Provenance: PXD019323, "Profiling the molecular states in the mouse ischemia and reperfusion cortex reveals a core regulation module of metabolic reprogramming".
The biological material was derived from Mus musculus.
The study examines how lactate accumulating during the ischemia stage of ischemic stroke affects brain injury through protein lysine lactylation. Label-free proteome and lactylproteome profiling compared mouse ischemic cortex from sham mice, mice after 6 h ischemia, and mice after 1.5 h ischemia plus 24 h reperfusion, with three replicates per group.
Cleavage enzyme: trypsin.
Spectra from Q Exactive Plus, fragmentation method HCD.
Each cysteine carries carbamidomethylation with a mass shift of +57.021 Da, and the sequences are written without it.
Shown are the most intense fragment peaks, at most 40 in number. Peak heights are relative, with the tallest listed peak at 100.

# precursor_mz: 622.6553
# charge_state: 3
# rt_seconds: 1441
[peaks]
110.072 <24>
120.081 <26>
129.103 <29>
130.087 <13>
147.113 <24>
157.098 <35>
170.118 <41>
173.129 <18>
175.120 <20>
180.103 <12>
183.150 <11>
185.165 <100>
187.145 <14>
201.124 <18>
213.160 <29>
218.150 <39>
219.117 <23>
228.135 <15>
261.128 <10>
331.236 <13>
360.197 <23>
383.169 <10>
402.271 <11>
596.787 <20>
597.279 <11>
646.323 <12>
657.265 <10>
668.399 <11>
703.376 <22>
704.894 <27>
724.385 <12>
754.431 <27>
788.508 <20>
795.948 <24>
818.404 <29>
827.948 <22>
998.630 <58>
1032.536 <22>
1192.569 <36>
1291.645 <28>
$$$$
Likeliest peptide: VGAFTVVCK[+86.0368]DAEEAKR
Confidence in the match: 90%
Modified residues: hydroxyisobutyrylation on K9
Backbone bonds with an ion: 8 of 15
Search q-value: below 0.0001
Species: Mus musculus
Assigned peaks:
F immonium: 120.081
a2: 129.103
b2: 157.098
y1: 175.120
b3: 228.135
y9^2: 596.787
y10^2: 646.323
y6: 703.376
y7: 818.404
y8: 1032.536
y9: 1192.569
y10: 1291.645